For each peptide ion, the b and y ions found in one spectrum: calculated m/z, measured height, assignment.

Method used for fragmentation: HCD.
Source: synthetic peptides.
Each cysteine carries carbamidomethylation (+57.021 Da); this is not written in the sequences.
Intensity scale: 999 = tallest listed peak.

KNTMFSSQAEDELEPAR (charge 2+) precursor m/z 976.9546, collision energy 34
(175.119,559) [y1]
(243.145,281) [b2]
(343.209,999) [y3]
(472.251,182) [y4]
(475.233,136) [b4]
(585.336,272) [y5]
(622.302,100) [b5]
(714.378,642) [y6]
(829.405,237) [y7]
(958.448,279) [y8]
(1029.485,460) [y9]
(1157.543,159) [y10]
(1244.575,404) [y11]
(1331.607,544) [y12]
(1478.676,229) [y13]

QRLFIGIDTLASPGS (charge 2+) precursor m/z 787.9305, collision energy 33
(106.050,9) [y1]
(163.071,22) [y2]
(260.124,999) [y3]
(285.167,19) [b2]
(347.156,237) [y4]
(398.251,14) [b3]
(414.758,23) [b7++]
(418.193,8) [y5]
(472.272,45) [b8++]
(522.795,132) [b9++]
(545.319,36) [b4]
(579.338,14) [b10++]
(614.856,6) [b11++]
(658.404,72) [b5]
(715.425,49) [b6]
(828.509,79) [b7]
(943.536,165) [b8]
(1044.584,101) [b9]
(1157.668,71) [b10]
(1228.705,149) [b11]
(1315.737,276) [b12]

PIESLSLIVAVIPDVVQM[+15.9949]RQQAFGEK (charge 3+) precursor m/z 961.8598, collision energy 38
(147.113,177) [y1]
(211.144,947) [b2]
(276.155,33) [y2]
(333.177,305) [y3]
(340.187,999) [b3]
(427.219,614) [b4]
(480.245,276) [y4]
(540.303,158) [b5]
(551.282,115) [y5]
(627.335,240) [b6]
(679.341,37) [y6]
(718.869,77) [y12++]
(740.419,170) [b7]
(776.383,29) [y13++]
(807.400,30) [y7]
(824.909,283) [y14++]
(853.503,142) [b8]
(881.451,69) [y15++]
(952.571,47) [b9]
(963.501,68) [y8]
(966.504,34) [y17++]
(1110.536,61) [y9]
(1238.595,42) [y10]
(1337.663,56) [y11]
(1436.731,50) [y12]
(1551.758,41) [y13]
(1648.811,346) [y14]
(1761.895,44) [y15]

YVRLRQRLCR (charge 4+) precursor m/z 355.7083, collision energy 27
(175.119,913) [y1]
(230.147,187) [b5+++]
(263.139,156) [b2]
(296.836,138) [y6+++]
(302.671,131) [y4++]
(324.867,402) [b7+++]
(334.531,701) [y7+++]
(335.150,942) [y2]
(344.716,625) [b5++]
(366.700,707) [y5++]
(386.565,532) [y8+++]
(415.905,277) [b9+++]
(419.240,165) [b3]
(419.588,999) [y9+++]
(448.234,397) [y3]

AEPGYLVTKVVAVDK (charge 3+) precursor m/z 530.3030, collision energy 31
(147.113,132) [y1]
(201.087,374) [b2]
(262.140,149) [y2]
(266.160,4) [y5++]
(315.695,11) [y6++]
(361.208,53) [y3]
(379.742,23) [y7++]
(430.266,50) [y8++]
(432.245,136) [y4]
(479.800,39) [y9++]
(529.798,91) [b10++]
(531.314,153) [y5]
(536.342,60) [y10++]
(617.874,87) [y11++]
(630.382,121) [y6]
(646.385,239) [y12++]
(694.911,999) [y13++]
(758.477,44) [y7]
(759.432,46) [y14++]
(859.525,130) [y8]
(958.593,95) [y9]
(1071.677,37) [y10]
(1234.741,7) [y11]
(1291.762,9) [y12]

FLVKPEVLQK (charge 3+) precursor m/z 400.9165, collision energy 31
(147.113,235) [y1]
(244.166,41) [y4++]
(261.160,82) [b2]
(275.171,57) [y2]
(357.213,158) [y6++]
(357.713,59) [b6++]
(388.255,130) [y3]
(421.261,293) [y7++]
(470.795,36) [y8++]
(487.324,80) [y4]
(527.337,118) [y9++]
(616.366,63) [y5]
(713.419,999) [y6]
(714.419,294) [b6]
(813.487,21) [b7]
(841.514,127) [y7]

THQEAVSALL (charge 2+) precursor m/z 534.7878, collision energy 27
(132.102,245) [y1]
(239.114,34) [b2]
(245.186,330) [y2]
(284.130,9) [b5++]
(316.223,88) [y3]
(333.664,37) [b6++]
(367.172,30) [b3]
(377.180,95) [b7++]
(403.255,21) [y4]
(412.698,104) [b8++]
(469.241,9) [b9++]
(496.215,61) [b4]
(567.252,175) [b5]
(666.321,313) [b6]
(753.353,194) [b7]
(824.390,999) [b8]
(937.474,300) [b9]

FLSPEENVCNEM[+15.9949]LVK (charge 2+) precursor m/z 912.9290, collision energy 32
(147.113,312) [y1]
(246.181,267) [y2]
(261.160,840) [b2]
(348.192,274) [b3]
(359.265,172) [y3]
(506.301,168) [y4]
(574.287,24) [b5]
(635.343,99) [y5]
(690.810,20) [y11++]
(703.330,23) [b6]
(739.337,999) [y12++]
(749.386,234) [y6]
(782.853,293) [y13++]
(817.373,23) [b7]
(909.417,929) [y7]
(1008.485,350) [y8]
(1122.528,439) [y9]
(1190.515,18) [b10]
(1251.571,415) [y10]
(1380.613,180) [y11]
(1466.593,18) [b12]
(1477.666,331) [y12]
(1564.698,199) [y13]

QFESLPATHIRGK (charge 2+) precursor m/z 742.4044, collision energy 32
(147.113,61) [y1]
(276.134,41) [b2]
(405.177,42) [b3]
(440.262,48) [y8++]
(473.319,54) [y4]
(492.209,41) [b4]
(604.841,51) [y11++]
(711.426,55) [y6]
(879.516,999) [y8]
(992.600,89) [y9]
(1079.632,149) [y10]
(1208.675,137) [y11]

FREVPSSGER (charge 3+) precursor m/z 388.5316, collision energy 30
(175.119,475) [y1]
(217.113,61) [b3++]
(224.611,14) [y4++]
(266.648,16) [b4++]
(304.177,158) [b2]
(315.174,19) [b5++]
(316.654,161) [y6++]
(361.183,390) [y3]
(402.206,63) [b7++]
(433.219,785) [b3]
(448.215,628) [y4]
(532.288,999) [b4]
(535.247,702) [y5]
(632.300,174) [y6]
(716.373,41) [b6]

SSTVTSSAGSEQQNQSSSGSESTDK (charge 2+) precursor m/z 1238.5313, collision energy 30
(147.113,83) [y1]
(262.140,216) [y2]
(276.119,174) [b3]
(363.187,295) [y3]
(375.187,251) [b4]
(450.219,580) [y4]
(476.235,210) [b5]
(579.262,269) [y5]
(666.294,235) [y6]
(723.316,634) [y7]
(810.348,707) [y8]
(897.380,573) [y9]
(984.412,999) [y10]
(1112.470,262) [y11]
(1226.513,723) [y12]
(1354.572,484) [y13]
(1482.630,277) [y14]
(1755.726,431) [y17]
(1826.763,270) [y18]

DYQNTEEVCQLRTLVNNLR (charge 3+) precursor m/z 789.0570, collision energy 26
(175.119,12) [y1]
(279.098,257) [b2]
(407.156,200) [b3]
(493.299,90) [y8++]
(516.289,23) [y4]
(521.199,79) [b4]
(549.841,58) [y9++]
(613.870,66) [y10++]
(615.357,53) [y5]
(622.247,111) [b5]
(693.885,354) [y11++]
(728.441,11) [y6]
(743.420,244) [y12++]
(807.941,434) [y13++]
(829.489,44) [y7]
(872.462,640) [y14++]
(880.332,12) [b7]
(922.986,583) [y15++]
(980.007,999) [y16++]
(1044.037,291) [y17++]

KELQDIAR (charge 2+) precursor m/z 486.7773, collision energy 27
(175.119,178) [y1]
(246.156,86) [y2]
(258.145,125) [b2]
(301.666,10) [y5++]
(358.208,34) [y6++]
(359.240,419) [y3]
(371.229,121) [b3]
(422.730,5) [y7++]
(474.267,293) [y4]
(499.287,24) [b4]
(602.326,405) [y5]
(614.314,153) [b5]
(715.410,999) [y6]
(727.398,27) [b6]
(798.436,42) [b7]
(844.452,965) [y7]